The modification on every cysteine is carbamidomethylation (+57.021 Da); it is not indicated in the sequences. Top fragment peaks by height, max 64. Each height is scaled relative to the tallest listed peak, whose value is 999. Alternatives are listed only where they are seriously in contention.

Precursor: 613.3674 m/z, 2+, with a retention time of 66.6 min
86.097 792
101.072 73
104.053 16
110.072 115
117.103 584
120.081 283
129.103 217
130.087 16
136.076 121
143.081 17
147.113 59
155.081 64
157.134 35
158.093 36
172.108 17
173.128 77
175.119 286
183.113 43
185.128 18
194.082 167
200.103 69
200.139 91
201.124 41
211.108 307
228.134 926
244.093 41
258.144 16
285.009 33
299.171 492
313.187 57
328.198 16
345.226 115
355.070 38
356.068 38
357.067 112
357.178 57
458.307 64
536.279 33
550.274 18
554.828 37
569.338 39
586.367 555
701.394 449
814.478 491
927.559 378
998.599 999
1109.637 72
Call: VQALIDQLGLR (moderate) or VQALIDQLGIR (very weak)
The I/L forms fit the peaks equally well.
Peak identities under the best match: imm L/I (86.097) | imm Q (101.072) | int AL-CO (157.134) | y1-NH3+ (158.093) | int QA-CO (172.108) | y1+ (175.119) | int AL (185.128) | int QA (200.103) | a2+ (200.139) | b2-NH3+ (211.108) | b2+ (228.134) | int DQ (244.093) | b3+ (299.171) | int QAL (313.187) | y3-NH3+ (328.198) | y3+ (345.226) | int IDQ (357.178) | y4+ (458.307) | y10-H2O++ (554.828) | y5-NH3+ (569.338) | y5+ (586.367) | y6+ (701.394) | y7+ (814.478) | y8+ (927.559) | y9+ (998.599) | y10-NH3+ (1109.637)

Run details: Sample: Arabidopsis thaliana. Conditions of this sample: strain: Col-0; material: roots; treatment: naphthyl acetic acid; dose: 5 µM; time: 3 days after treatment (17 days growth); medium: 0.3x Murashige and Skoog, 1% sucrose, liquid; extract: anti-GFP co-immunoprecipitation of crosslinked microsomes. Digestion was done with trypsin. MS used: Q Exactive.